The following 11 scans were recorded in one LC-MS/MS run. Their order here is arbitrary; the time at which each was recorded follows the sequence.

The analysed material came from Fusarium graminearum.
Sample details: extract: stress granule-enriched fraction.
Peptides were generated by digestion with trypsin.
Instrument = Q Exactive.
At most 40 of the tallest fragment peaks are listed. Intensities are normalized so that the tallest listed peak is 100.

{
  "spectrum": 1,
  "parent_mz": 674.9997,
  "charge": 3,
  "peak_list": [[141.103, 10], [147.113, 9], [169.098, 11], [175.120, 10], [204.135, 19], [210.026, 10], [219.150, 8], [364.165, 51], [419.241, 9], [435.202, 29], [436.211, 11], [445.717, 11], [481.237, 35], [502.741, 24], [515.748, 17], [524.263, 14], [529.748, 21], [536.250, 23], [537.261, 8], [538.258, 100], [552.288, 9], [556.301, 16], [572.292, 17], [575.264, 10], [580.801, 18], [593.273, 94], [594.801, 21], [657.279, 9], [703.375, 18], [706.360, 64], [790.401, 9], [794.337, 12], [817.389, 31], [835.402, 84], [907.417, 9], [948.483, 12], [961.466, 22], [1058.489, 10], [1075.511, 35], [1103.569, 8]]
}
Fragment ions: 147.11 = y1+, 204.14 = y2+, 364.17 = y3+, 435.20 = y4+, 536.25 = y5+, 593.27 = y6+, 706.36 = y7+, 835.40 = y8+, 948.48 = y9+, 169.10 = b2+, 419.24 = b4+, 556.30 = b5+, 703.38 = b6+, 790.40 = b7+, 961.47 = b9+, 481.24 = b9++, 1075.51 = b10+, 538.26 = b10++, 594.80 = b11++, 575.26 = y6-H2O+, 817.39 = y8-H2O+, 1058.49 = b10-NH3+, 529.75 = b10-NH3++, 141.10 = a2+
Proposed peptide: APIHHFSGNNIELGTAC[+57.0215]GK (high)
Elution time: 28.6 minutes

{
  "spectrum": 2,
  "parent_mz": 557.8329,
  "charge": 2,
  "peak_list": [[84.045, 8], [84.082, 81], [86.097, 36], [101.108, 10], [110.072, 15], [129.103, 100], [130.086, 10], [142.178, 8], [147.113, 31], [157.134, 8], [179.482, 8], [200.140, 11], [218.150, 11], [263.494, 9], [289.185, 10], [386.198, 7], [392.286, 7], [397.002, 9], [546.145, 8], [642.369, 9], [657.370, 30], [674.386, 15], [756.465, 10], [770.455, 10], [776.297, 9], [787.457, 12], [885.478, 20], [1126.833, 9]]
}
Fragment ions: 147.11 = y1+, 218.15 = y2+, 289.19 = y3+, 674.39 = y7+, 200.14 = b2+, 129.10 = y1-H2O+, 130.09 = y1-NH3+, 101.11 = a1+, 84.05 = Imm-Q-NH3, 84.08 = Imm-K-NH3, 86.10 = Imm-L/I
Proposed peptide: KAQLSNIAAAK (high)
Elution time: 19.9 minutes

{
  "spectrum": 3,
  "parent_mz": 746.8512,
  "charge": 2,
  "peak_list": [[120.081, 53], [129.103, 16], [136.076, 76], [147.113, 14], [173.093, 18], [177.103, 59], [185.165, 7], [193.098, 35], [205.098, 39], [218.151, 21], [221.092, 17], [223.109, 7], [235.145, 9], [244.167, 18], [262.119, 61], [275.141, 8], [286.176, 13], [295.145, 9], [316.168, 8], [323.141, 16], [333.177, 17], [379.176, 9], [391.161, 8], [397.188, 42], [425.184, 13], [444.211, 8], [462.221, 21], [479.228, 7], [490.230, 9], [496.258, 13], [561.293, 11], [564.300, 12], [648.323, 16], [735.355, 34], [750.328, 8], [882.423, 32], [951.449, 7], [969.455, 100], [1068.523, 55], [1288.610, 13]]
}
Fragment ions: 147.11 = y1+, 218.15 = y2+, 333.18 = y3+, 462.22 = y4+, 561.29 = y5+, 648.32 = y6+, 735.36 = y7+, 882.42 = y8+, 969.46 = y9+, 1068.52 = y10+, 1288.61 = y12+, 205.10 = b2+, 262.12 = b3+, 425.18 = b4+, 129.10 = y1-H2O+, 444.21 = y4-H2O+, 951.45 = y9-H2O+, 177.10 = a2+, 397.19 = a4+, 193.10 = int GY-CO, 221.09 = int GY, 120.08 = Imm-F, 136.08 = Imm-Y
Proposed peptide: GFGYVSFSSVEDAK (high)
Elution time: 46.9 minutes

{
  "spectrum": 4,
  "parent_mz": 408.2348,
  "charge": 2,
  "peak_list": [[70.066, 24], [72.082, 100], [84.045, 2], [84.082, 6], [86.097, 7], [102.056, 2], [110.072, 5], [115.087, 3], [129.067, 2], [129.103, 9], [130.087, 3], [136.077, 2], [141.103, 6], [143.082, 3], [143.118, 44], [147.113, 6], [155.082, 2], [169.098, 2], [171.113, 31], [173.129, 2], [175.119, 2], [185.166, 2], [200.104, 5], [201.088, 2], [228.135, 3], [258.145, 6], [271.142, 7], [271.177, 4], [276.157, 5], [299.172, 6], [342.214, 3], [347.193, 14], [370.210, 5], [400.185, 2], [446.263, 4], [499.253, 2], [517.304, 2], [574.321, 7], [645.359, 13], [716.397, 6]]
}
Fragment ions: 147.11 = y1+, 276.16 = y2+, 347.19 = y3+, 446.26 = y4+, 517.30 = y5+, 574.32 = y6+, 645.36 = y7+, 716.40 = y8+, 171.11 = b2+, 299.17 = b4+, 370.21 = b5+, 129.10 = y1-H2O+, 130.09 = y1-NH3+, 258.15 = y2-H2O+, 143.12 = a2+, 271.18 = a4+, 342.21 = a5+, 115.09 = int AA-CO, 129.07 = int AG, 143.08 = int AA, 200.10 = int AAG, 201.09 = int AE, 228.14 = int GAV, 271.14 = int AAGA, 72.08 = Imm-V, 84.05 = Imm-E-H2O, 84.08 = Imm-K-NH3, 102.06 = Imm-E
Proposed peptide: VAAGAVAEK (high)
Elution time: 13.0 minutes

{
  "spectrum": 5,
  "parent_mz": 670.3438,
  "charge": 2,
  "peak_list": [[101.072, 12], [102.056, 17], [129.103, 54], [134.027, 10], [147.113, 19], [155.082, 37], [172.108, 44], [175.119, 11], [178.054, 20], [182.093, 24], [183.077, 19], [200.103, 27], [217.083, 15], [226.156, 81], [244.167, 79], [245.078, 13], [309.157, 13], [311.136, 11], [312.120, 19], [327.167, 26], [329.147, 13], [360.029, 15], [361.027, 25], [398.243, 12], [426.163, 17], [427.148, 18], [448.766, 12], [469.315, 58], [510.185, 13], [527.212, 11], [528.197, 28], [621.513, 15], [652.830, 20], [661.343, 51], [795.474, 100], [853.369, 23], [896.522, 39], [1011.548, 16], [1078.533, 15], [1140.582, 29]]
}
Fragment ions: 147.11 = y1+, 244.17 = y2+, 469.32 = y4+, 795.47 = y7+, 398.24 = y7++, 896.52 = y8+, 448.77 = y8++, 1011.55 = y9+, 200.10 = b2+, 329.15 = b3+, 129.10 = y1-H2O+, 226.16 = y2-H2O+, 182.09 = b2-H2O+, 183.08 = b2-NH3+, 311.14 = b3-H2O+, 312.12 = b3-NH3+, 426.16 = b4-H2O+, 427.15 = b4-NH3+, 527.21 = b5-H2O+, 528.20 = b5-NH3+, 853.37 = b8-H2O+, 101.07 = a1+, 172.11 = a2+, 661.34 = precursor-H2O++, 217.08 = int DT, 245.08 = int ED, 309.16 = int PTQ-H2O, 327.17 = int PTQ, 102.06 = Imm-E
Proposed peptide: QAEDTPTQPKPK (high)
Elution time: 11.2 minutes

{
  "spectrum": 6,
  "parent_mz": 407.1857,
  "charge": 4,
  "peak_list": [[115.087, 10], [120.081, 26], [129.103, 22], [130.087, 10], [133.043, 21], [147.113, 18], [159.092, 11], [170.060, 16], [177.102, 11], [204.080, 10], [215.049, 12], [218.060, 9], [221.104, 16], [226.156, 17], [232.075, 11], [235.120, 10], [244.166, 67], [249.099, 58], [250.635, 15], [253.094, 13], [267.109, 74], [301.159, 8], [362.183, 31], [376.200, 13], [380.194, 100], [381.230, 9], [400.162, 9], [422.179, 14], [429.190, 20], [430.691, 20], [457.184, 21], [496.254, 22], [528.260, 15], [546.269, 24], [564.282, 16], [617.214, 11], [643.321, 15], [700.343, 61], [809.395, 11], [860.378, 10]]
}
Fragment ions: 147.11 = y1+, 244.17 = y2+, 496.25 = y4+, 643.32 = y5+, 700.34 = y6+, 860.38 = y7+, 430.69 = y7++, 267.11 = b2+, 380.19 = b3+, 564.28 = b5+, 129.10 = y1-H2O+, 130.09 = y1-NH3+, 226.16 = y2-H2O+, 422.18 = y7-NH3++, 249.10 = b2-H2O+, 362.18 = b3-H2O+, 546.27 = b5-H2O+, 204.08 = int AC[+57.0215]-CO, 218.06 = int C[+57.0215]G, 232.08 = int AC[+57.0215], 235.12 = int HP, 253.09 = int DH, 400.16 = int FDH, 457.18 = int GFDH, 120.08 = Imm-F, 133.04 = Imm-C(cam)
Proposed peptide: EHLPSMAC[+57.0215]GFDHPK (high)
Elution time: 30.7 minutes

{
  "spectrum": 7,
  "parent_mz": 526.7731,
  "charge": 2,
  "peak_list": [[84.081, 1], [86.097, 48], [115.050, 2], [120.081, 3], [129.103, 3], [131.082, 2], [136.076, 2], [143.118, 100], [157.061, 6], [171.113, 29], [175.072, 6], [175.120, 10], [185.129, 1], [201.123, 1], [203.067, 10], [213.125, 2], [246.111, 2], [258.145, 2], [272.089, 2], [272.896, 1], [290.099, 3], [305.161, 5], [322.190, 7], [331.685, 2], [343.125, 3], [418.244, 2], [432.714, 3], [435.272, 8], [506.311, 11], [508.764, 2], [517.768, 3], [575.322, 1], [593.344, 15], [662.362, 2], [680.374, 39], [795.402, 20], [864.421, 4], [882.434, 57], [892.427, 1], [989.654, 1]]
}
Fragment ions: 175.12 = y1+, 322.19 = y2+, 435.27 = y3+, 506.31 = y4+, 593.34 = y5+, 680.37 = y6+, 795.40 = y7+, 882.43 = y8+, 171.11 = b2+, 258.15 = b3+, 305.16 = y2-NH3+, 418.24 = y3-NH3+, 662.36 = y6-H2O+, 331.69 = y6-H2O++, 864.42 = y8-H2O+, 432.71 = y8-H2O++, 143.12 = a2+, 517.77 = precursor-H2O++, 157.06 = int SS-H2O, 175.07 = int SS, 185.13 = int AL, 201.12 = int LS, 203.07 = int SD, 246.11 = int SSA, 272.09 = int SDS-H2O, 290.10 = int SDS, 86.10 = Imm-L/I, 120.08 = Imm-F
Proposed peptide: GLSDSSALFR (high)
Elution time: 39.1 minutes

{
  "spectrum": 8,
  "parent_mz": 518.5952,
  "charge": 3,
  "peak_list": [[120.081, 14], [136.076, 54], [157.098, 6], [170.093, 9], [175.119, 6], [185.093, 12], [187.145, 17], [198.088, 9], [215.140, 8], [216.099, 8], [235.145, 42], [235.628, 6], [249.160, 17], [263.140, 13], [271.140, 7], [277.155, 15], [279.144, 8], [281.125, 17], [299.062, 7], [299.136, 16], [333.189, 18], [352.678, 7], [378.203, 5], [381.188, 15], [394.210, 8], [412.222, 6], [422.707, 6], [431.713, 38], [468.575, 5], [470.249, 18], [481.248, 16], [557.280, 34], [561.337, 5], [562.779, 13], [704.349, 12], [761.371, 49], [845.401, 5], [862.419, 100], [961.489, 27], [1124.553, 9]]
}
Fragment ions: 175.12 = y1+, 333.19 = y3+, 470.25 = y4+, 235.63 = y4++, 557.28 = y5+, 279.14 = y5++, 704.35 = y6+, 352.68 = y6++, 761.37 = y7+, 381.19 = y7++, 862.42 = y8+, 431.71 = y8++, 961.49 = y9+, 481.25 = y9++, 1124.55 = y10+, 562.78 = y10++, 216.10 = b3+, 422.71 = y8-H2O++, 198.09 = b3-H2O+, 299.14 = b4-H2O+, 412.22 = b5-H2O+, 187.15 = int TL-CO, 215.14 = int TL, 235.15 = int YV-CO, 249.16 = int LY-CO, 263.14 = int YV, 277.16 = int LY, 378.20 = int TLY, 120.08 = Imm-F, 136.08 = Imm-Y
Proposed peptide: GGTTLYVTGFSHGTR (high)
Elution time: 34.6 minutes

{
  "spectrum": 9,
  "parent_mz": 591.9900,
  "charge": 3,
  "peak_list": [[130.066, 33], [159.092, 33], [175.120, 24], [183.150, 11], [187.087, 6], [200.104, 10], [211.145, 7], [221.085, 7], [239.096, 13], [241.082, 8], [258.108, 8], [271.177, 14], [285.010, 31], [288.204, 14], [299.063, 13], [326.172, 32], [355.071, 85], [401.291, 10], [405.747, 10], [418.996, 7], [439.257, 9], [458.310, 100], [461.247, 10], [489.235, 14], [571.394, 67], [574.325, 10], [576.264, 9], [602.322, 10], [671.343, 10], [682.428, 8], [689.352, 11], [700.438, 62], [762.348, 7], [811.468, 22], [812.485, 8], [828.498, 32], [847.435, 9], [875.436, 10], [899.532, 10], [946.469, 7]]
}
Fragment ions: 175.12 = y1+, 288.20 = y2+, 401.29 = y3+, 458.31 = y4+, 571.39 = y5+, 700.44 = y6+, 828.50 = y7+, 899.53 = y8+, 211.15 = b2+, 439.26 = b4+, 602.32 = b5+, 689.35 = b6+, 875.44 = b7+, 946.47 = b8+, 271.18 = y2-NH3+, 682.43 = y6-H2O+, 811.47 = y7-NH3+, 405.75 = y7-H2O++, 671.34 = b6-H2O+, 183.15 = a2+, 574.33 = a5+, 847.44 = a7+, 200.10 = int AQ, 258.11 = int QE, 326.17 = int PLD, 489.24 = int PLDY, 576.26 = int PLDYS, 762.35 = int PLDYSW, 159.09 = Imm-W
Proposed peptide: IPLDYSWAQELGLIR (high)
Elution time: 68.3 minutes

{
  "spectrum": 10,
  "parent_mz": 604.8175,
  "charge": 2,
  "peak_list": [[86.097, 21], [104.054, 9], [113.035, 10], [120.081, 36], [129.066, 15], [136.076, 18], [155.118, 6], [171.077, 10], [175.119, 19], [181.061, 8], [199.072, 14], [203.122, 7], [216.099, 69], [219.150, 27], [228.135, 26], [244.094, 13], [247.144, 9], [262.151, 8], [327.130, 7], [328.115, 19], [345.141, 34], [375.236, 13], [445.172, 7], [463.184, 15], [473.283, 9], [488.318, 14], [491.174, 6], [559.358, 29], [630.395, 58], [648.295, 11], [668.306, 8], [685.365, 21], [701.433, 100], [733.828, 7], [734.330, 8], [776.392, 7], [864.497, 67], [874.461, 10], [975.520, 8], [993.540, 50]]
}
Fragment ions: 175.12 = y1+, 262.15 = y2+, 375.24 = y3+, 488.32 = y4+, 559.36 = y5+, 630.40 = y6+, 701.43 = y7+, 864.50 = y8+, 993.54 = y9+, 216.10 = b2+, 345.14 = b3+, 975.52 = y9-H2O+, 199.07 = b2-NH3+, 327.13 = b3-H2O+, 328.12 = b3-NH3+, 491.17 = b4-NH3+, 244.09 = int NE, 86.10 = Imm-L/I, 136.08 = Imm-Y
Proposed peptide: TNEYAAAIISR (high)
Elution time: 35.4 minutes

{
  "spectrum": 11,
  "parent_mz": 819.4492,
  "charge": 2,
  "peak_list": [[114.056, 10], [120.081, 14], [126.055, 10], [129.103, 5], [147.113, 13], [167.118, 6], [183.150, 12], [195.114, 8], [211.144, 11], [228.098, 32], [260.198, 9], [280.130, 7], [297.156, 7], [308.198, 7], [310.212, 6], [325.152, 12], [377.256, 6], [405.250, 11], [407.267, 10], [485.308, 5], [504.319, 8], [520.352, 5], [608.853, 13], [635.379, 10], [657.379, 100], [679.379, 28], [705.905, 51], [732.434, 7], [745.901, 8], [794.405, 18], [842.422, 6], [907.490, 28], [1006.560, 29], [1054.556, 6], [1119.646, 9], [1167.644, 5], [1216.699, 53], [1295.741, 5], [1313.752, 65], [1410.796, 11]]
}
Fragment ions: 147.11 = y1+, 260.20 = y2+, 407.27 = y3+, 679.38 = y7+, 794.41 = y8+, 907.49 = y9+, 1006.56 = y10+, 1119.65 = y11+, 1216.70 = y12+, 608.85 = y12++, 1313.75 = y13+, 657.38 = y13++, 1410.80 = y14+, 705.91 = y14++, 114.06 = b1+, 228.10 = b2+, 325.15 = b3+, 129.10 = y1-H2O+, 1295.74 = y13-H2O+, 297.16 = a3+, 167.12 = int PP-CO, 183.15 = int PI-CO, 195.11 = int PP, 211.14 = int PI, 308.20 = int PPI, 310.21 = int PIV, 405.25 = int PPPI, 504.32 = int PPPIV, 520.35 = int PPIVL, 635.38 = int PPIVLD, 120.08 = Imm-F
Proposed peptide: [+42.0106]-ANPPPIVLDGGTGFLK (high)
Elution time: 60.5 minutes